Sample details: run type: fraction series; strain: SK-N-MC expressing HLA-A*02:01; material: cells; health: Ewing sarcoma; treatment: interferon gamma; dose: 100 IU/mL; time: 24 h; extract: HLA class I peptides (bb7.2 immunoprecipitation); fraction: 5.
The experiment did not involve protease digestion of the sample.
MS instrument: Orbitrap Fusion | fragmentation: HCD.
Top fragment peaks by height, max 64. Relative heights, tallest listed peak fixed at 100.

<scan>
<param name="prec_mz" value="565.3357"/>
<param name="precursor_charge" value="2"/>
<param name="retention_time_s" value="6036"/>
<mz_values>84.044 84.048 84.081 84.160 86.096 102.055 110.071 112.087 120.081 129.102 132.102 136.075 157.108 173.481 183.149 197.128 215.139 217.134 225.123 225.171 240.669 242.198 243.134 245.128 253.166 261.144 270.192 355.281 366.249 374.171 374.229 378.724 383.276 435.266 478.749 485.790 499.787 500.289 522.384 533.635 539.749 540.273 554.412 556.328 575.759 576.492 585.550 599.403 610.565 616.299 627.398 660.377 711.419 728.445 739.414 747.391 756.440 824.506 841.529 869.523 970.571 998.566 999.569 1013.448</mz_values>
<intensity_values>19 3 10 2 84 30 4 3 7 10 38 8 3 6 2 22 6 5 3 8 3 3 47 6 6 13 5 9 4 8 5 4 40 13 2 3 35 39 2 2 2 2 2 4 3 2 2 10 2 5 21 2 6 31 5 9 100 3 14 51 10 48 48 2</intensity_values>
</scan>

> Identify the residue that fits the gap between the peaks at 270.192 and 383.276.
The step is 113.084; leucine or isoleucine (L/I) has residue mass 113.084 and matches it.

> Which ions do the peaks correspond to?
84.044 = E-18 immonium | 86.096 = L/I immonium | 102.055 = E immonium | 112.087 = R-17 immonium | 120.081 = F immonium | 132.102 = y1 | 217.134 = internal PF-28 | 240.669 = b4^2+ | 242.198 = a2 | 243.134 = y2-18 | 245.128 = internal PF | 253.166 = b2-17 | 261.144 = y2 | 270.192 = b2 | 355.281 = a3 | 366.249 = b3-17 | 374.171 = internal PFE | 374.229 = y3 | 378.724 = b6^2+ | 383.276 = b3 | 435.266 = b7^2+ | 499.787 = b8^2+ | 500.289 = b8^2+ iso1 | 556.328 = p-18^2+ | 599.403 = a5 | 616.299 = internal PFELE | 627.398 = b5 | 728.445 = a6 | 739.414 = b6-17 | 747.391 = y6 | 756.440 = b6 | 841.529 = a7 | 869.523 = b7 | 970.571 = a8 | 998.566 = b8 | 999.569 = b8 iso1

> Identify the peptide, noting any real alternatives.
RLLPFELEI - secure